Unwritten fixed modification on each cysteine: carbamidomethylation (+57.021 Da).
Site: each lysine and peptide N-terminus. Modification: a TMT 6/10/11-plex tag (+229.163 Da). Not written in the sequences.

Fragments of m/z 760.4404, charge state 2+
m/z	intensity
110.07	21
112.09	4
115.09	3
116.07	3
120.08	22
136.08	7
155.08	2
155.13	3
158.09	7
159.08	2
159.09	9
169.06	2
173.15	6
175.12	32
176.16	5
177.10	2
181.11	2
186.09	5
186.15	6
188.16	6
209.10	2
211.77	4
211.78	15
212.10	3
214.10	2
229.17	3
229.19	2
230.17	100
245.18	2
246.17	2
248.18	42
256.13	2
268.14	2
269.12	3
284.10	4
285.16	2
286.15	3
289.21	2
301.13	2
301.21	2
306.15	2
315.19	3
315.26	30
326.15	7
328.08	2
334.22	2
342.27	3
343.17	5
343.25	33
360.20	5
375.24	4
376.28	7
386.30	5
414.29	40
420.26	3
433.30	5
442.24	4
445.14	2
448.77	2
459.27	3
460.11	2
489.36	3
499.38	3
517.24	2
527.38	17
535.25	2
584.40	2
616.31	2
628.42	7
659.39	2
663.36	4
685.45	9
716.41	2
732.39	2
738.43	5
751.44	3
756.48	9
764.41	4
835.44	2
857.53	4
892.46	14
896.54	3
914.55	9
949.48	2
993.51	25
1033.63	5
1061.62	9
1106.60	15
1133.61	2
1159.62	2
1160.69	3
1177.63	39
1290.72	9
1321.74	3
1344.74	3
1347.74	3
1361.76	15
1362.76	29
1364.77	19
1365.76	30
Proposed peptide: IAITGATGFVGQR (prob. 0.99)
Modifications: only the fixed ones
Theoretical neutral mass: 1518.8721 Da
Mass error: -3.9 ppm
Cleavages seen: 11 of 12
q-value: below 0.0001
From protein: Cell division inhibitor (SEA0049, Q8GIS3)
Precursor neutral mass: 1518.866 Da
Fragment matches: y1+ 175.12 | y3+ 360.20 | y4+ 459.27 | y6+ 663.36 | y7+ 764.41 | y8+ 835.44 | y9+ 892.46 | y10+ 993.51 | y11+ 1106.60 | y12+ 1177.63 | b1+ 343.25 | b2+ 414.29 | b3+ 527.38 | b4+ 628.42 | b5+ 685.45 | b6+ 756.48 | b7+ 857.53 | b8+ 914.55 | b9+ 1061.62 | b10+ 1160.69 | y1-NH3+ 158.09 | y2-NH3+ 286.15 | y3-NH3+ 343.17 | y4-NH3+ 442.24 | y12-H2O+ 1159.62 | b8-H2O+ 896.54 | a1+ 315.26 | a2+ 386.30 | a3+ 499.38 | a9+ 1033.63 | prec-H2O++ 751.44 | internal-TG 159.08 | internal-GQ 186.09 | internal-VGQ 285.16 | internal-TGF 306.15 | imm. R-NH3 112.09 | imm. F 120.08 | whole tag 230.17

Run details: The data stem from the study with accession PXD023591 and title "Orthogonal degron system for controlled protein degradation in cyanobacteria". The sample is from Synechococcus elongatus PCC 7942 = FACHB-805. Sample conditions: strain: PCC 7942; method: TMT labelling, nanoLC-MS/MS Q Exactive HF-X, HCD DDA; mixed conditions: uninduced, 2 h induced, 4 h induced degron system (3 replicates each). Proteins were subjected to digestion with trypsin.